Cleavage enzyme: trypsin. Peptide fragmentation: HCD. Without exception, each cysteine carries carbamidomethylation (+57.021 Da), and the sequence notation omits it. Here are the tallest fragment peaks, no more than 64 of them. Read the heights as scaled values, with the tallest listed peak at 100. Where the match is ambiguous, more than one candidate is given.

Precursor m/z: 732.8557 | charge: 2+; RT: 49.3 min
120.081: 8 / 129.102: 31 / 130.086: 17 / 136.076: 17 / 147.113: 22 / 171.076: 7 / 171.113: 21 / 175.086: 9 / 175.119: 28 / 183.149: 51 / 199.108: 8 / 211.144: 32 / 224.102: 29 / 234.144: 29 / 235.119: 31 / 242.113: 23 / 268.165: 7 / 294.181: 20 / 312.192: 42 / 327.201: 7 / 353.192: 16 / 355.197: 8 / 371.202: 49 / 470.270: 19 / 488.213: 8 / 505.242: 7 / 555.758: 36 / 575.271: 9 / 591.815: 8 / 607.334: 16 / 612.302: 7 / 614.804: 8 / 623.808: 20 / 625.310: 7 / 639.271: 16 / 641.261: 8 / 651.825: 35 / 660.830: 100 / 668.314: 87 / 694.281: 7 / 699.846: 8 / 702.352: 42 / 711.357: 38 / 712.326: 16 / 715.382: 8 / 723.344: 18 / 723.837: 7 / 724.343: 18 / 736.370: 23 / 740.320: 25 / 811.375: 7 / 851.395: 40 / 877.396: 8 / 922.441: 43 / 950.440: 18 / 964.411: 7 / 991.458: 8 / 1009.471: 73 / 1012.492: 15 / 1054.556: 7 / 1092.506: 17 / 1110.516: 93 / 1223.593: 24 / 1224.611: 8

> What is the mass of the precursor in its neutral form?
It comes to 1463.697 Da, via (m/z − 1.00728) × 2.

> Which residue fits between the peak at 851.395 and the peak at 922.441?
For a gap of 71.046, the match is alanine (A), with residue mass 71.037.

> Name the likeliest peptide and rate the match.
  (+43.01)-TPLTSADEHVHSK | 99%

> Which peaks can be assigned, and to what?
[(147.113, "y1"), (234.144, "y2"), (371.202, "y3"), (470.270, "y4"), (607.334, "y5"), (736.370, "y6"), (851.395, "y7"), (922.441, "y8"), (1009.471, "y9"), (505.242, "y9^2"), (1110.516, "y10"), (555.758, "y10^2"), (1223.593, "y11"), (612.302, "y11^2"), (660.830, "y12^2"), (242.113, "b2"), (355.197, "b3"), (129.102, "y1-H2O"), (130.086, "y1-NH3"), (353.192, "y3-H2O"), (991.458, "y9-H2O"), (1092.506, "y10-H2O"), (651.825, "y12-H2O^2"), (224.102, "b2-H2O"), (327.201, "a3"), (724.343, "precursor-NH3^2"), (183.149, "int(PL-CO)"), (211.144, "int(PL)"), (294.181, "int(PLT-H2O)"), (312.192, "int(PLT)")]

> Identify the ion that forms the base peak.
What appears at m/z 660.830 is y12^2, namely the last 12 residues (PLTSADEHVHSK), charge 2+.

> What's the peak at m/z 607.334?
It is y5 at m/z 607.334: the last 5 residues (HVHSK), charge 1+.